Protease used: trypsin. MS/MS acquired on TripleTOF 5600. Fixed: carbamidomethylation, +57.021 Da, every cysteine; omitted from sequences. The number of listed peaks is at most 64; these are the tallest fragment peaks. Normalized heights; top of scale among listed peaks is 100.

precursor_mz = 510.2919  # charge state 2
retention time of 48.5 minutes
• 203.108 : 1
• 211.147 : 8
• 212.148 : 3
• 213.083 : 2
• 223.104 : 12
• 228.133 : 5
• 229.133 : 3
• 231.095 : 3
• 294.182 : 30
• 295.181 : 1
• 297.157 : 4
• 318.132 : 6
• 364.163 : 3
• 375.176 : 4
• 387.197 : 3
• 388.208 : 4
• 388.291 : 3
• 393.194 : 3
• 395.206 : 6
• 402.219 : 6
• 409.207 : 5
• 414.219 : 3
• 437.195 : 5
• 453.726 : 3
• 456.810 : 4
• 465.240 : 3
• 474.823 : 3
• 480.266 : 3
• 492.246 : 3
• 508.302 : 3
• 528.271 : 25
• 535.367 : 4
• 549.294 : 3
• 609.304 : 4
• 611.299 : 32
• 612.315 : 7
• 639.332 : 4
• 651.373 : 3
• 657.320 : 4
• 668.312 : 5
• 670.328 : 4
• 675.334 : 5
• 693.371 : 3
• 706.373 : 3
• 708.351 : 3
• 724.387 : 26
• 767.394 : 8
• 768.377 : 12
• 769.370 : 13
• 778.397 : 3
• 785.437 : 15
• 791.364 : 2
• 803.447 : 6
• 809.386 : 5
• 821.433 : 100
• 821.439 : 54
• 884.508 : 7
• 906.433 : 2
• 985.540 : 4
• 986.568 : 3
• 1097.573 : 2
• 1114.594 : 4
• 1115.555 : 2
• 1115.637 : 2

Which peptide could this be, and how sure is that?
VVPLTTDFK (0.99)

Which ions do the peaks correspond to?
294.182 = y2, 409.207 = y3, 611.299 = y5, 724.387 = y6, 821.439 = y7, 492.246 = y4-H2O, 706.373 = y6-H2O, 402.219 = y7-H2O(2+), 318.132 = int TTD, 675.334 = int PLTTDF

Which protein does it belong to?
Apolipoprotein A-I-2 (O57524), residues 227 to 235.

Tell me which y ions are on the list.
y2, y3, y5, y6 and y7.

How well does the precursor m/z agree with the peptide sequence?
The calculated value is m/z 510.2922, and the resulting error is -0.6 ppm.

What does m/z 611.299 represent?
Assignment for m/z 611.299: y5, i.e. the last 5 residues (TTDFK), charge 1+.